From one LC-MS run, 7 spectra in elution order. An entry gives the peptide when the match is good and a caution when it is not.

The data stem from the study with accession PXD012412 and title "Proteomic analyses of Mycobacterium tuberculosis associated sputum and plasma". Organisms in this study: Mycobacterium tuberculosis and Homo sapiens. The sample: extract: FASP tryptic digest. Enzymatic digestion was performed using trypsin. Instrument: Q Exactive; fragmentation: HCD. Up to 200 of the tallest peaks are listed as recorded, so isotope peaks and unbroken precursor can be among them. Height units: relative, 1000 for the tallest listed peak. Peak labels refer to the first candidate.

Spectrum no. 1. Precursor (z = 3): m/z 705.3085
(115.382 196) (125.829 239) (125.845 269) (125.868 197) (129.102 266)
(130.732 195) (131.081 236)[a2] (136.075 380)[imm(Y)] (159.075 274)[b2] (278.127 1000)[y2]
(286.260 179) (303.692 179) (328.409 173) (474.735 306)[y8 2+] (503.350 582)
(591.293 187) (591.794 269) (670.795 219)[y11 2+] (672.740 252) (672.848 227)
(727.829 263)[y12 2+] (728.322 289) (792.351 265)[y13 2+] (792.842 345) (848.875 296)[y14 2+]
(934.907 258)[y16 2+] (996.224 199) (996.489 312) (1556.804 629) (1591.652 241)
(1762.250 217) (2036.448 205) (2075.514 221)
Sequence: TGSGDIENYNDATQVRDCR, very likely, 90%
Residues the ladder does not order: T1-G2, G4-D5, Y9-D11, A12-D17, C18-R19

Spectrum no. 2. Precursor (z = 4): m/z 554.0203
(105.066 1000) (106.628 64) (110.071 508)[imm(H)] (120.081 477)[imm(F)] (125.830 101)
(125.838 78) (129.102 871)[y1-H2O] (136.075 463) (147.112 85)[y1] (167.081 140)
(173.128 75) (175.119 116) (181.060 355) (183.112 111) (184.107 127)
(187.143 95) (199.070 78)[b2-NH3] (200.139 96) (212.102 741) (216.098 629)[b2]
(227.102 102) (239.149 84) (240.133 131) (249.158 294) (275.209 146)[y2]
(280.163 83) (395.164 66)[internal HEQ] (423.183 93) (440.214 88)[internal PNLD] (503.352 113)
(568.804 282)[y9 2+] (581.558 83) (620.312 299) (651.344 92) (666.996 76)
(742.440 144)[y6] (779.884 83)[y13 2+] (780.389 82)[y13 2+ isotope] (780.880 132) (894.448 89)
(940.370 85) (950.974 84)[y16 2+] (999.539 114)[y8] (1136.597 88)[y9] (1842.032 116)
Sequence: SQPNLDTCAFHEQPELQKK, very likely, 90%
Residues the ladder does not order: S1-Q2, N4-D6, T7-F10, E12-Q13, P14-Q17

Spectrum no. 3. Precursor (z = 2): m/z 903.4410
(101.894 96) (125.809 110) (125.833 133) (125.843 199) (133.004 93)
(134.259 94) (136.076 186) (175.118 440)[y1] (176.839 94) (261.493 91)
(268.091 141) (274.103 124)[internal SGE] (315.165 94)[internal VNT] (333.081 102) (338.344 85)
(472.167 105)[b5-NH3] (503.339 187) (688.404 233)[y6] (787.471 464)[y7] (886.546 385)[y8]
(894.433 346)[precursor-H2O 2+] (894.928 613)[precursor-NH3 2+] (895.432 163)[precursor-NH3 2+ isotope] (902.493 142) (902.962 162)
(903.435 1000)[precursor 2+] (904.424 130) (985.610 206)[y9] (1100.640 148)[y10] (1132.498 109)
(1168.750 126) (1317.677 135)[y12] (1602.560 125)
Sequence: QSSGENCDVVVNTLGKR, very likely, 90%
Residues the ladder does not order: Q1-E5, N6-C7, N12-K16

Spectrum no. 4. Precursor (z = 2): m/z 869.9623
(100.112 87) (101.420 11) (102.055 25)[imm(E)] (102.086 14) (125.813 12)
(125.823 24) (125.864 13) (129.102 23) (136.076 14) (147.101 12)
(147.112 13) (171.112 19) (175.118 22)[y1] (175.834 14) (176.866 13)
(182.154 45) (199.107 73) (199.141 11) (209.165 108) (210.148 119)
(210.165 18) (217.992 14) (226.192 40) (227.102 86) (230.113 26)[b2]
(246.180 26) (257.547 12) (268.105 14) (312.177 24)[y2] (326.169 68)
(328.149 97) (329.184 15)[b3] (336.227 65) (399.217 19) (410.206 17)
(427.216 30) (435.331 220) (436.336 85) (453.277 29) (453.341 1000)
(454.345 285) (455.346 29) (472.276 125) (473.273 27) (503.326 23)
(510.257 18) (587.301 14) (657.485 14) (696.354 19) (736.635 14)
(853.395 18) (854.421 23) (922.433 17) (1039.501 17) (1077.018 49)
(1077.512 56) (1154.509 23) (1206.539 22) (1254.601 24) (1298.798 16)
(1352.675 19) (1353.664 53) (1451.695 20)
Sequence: TQVWKLENSLLDHR, very likely, 90%
Residues the ladder does not order: T1-Q2, W4-D12

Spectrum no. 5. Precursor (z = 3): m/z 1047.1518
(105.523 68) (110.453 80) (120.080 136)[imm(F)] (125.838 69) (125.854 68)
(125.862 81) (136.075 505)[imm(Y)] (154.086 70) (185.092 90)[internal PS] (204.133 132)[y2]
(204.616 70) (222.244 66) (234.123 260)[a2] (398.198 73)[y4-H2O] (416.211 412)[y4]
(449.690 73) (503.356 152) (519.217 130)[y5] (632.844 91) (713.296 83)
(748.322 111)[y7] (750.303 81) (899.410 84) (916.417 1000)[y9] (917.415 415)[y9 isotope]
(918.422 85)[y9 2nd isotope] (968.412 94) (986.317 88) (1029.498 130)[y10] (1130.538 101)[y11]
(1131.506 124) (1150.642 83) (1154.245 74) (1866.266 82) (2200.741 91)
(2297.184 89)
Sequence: NFPPSQDASGDLYTTSSQLTLPATQCPDGK, toss-up, 60%; anything else, toss-up, 40%

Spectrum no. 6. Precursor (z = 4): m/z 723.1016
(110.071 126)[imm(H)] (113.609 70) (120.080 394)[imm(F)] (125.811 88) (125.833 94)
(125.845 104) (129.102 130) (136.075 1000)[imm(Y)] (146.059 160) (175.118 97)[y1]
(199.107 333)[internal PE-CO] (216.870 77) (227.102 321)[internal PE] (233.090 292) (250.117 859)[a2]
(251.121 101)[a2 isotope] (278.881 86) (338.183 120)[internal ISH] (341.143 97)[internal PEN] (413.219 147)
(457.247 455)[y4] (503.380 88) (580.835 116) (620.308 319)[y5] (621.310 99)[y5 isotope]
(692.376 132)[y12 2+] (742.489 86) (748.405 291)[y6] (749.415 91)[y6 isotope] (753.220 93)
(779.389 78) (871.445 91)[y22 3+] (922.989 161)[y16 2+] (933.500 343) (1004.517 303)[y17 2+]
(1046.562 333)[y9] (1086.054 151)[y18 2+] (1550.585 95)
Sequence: NYPENTYYSNFISHLANIKYPGQR, very likely, 90%
Residues the ladder does not order: N1-Y2, P3-T6, S9-I12, S13-L15, A16-I18, P21-Q23

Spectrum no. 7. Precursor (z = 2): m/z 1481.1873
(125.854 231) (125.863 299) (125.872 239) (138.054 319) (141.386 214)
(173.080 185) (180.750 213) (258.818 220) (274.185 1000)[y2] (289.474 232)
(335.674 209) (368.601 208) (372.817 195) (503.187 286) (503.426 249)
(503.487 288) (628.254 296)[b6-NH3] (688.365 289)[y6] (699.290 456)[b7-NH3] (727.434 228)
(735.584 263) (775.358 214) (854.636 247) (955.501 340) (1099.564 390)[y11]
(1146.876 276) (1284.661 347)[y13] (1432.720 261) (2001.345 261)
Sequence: QLGCGWAMSAPGNAWFGQGSGPIALDDVR, toss-up, 60%; anything else, toss-up, 40%